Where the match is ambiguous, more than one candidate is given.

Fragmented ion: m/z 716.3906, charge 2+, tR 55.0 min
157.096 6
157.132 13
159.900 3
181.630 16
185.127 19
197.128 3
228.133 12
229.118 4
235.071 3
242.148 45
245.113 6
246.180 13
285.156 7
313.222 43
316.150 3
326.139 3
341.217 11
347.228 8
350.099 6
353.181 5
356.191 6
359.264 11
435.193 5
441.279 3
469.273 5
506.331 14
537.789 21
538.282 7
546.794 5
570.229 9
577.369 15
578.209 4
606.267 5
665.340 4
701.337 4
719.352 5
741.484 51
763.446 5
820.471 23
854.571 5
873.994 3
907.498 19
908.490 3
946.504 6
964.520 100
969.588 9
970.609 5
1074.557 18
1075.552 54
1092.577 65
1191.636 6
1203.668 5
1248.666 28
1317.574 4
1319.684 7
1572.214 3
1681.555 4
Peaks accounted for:
mz,ion
741.484,y_7
969.588,y_9
347.228,y_3
1203.668,y_11
854.571,y_8
578.209,b_5
229.118,b_2
316.150,b_3
Leading candidate: LDSM[+15.9949]DIPLAISLK
Estimated confidence: 90%
Formula: C63H110N14O21S | Mass error: -1.7 ppm | Share of listed intensity explained: 11% | Source protein: Protein transport protein TIP20 (TIP20, P33891) | Protein positions: 574-586 | Species: Saccharomyces cerevisiae | Precursor neutral mass: 1430.767 Da | Order not shown by the fragments: L1-D2, P7-I10, S11-K13

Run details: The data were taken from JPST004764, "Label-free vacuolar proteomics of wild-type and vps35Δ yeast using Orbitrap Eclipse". The sample was obtained from Saccharomyces cerevisiae. Sample conditions: strain: BY4741; material: isolated vacuoles; genotype: wild type; time: stationary phase. Protease used: trypsin. Fragment spectra were generated by HCD and measured on Orbitrap Eclipse.